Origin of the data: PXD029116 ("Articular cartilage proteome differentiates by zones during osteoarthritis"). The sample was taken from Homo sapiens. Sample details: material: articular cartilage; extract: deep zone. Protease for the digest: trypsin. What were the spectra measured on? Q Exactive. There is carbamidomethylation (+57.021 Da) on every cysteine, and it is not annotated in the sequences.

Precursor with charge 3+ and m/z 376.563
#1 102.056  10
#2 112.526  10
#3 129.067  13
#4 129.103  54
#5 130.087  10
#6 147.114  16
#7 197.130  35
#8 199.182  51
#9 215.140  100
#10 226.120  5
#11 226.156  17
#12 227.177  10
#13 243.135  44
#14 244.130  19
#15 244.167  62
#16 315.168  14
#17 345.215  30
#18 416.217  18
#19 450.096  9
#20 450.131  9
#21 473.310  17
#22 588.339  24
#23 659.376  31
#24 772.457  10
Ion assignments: 147.114 [y1 +K], 244.167 [y2 +P], 345.215 [y3 +T], 473.310 [y4 +K], 588.339 [y5 +N[Deamidated]], 659.376 [y6 +A], 772.457 [y7 +I], 227.177 [b2 +II], 129.103 [y1-H2O], 130.087 [y1-NH3], 226.156 [y2-H2O], 199.182 [a2], 215.140 [internal-IE-CO], 243.135 [internal-IE], 244.130 [internal-N[Deamidated]K], 315.168 [internal-AN[Deamidated]K], 416.217 [internal-AN[Deamidated]KT], 102.056 [immonium E]
ID: IIEIAN[Deamidated]KTPK, 0.99
Molecular formula: C51H90N12O16 | Calculated monoisotopic mass: 1126.6598 Da | Explained intensity: 87% | Cleavages seen: 8 of 9 | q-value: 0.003 | Protein's organism: Homo sapiens | Observed mass: 1126.667 Da